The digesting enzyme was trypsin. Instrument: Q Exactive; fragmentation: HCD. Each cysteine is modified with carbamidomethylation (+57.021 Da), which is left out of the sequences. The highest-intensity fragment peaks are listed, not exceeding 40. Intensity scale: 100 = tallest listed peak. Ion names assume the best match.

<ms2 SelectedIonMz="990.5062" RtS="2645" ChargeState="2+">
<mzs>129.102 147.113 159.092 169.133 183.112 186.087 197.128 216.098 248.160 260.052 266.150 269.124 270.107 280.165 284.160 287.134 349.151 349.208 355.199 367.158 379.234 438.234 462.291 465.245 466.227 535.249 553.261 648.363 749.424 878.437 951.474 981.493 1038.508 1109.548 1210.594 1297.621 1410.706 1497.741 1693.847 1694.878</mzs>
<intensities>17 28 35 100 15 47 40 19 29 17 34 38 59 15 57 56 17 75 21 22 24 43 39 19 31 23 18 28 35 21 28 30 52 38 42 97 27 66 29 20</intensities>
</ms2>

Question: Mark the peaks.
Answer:
* 147.113 = y1
* 248.160 = y2
* 349.208 = y3
* 462.291 = y4
* 648.363 = y5
* 749.424 = y6
* 951.474 = y8
* 1038.508 = y9
* 1109.548 = y10
* 1210.594 = y11
* 1297.621 = y12
* 1410.706 = y13
* 1497.741 = y14
* 1693.847 = y16
* 186.087 = b2
* 287.134 = b3
* 129.102 = y1-H2O
* 269.124 = b3-H2O
* 270.107 = b3-NH3
* 367.158 = b4-NH3
* 465.245 = b5-H2O
* 466.227 = b5-NH3
* 553.261 = b6-NH3
* 981.493 = prec-H2O++
* 169.133 = internal PV-CO
* 197.128 = internal PV
* 266.150 = internal PVS-H2O
* 284.160 = internal PVS
* 355.199 = internal GTPV
* 159.092 = W immonium

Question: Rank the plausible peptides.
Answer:
- QGTPVSLSTASSDTWITTK	very strong, 99%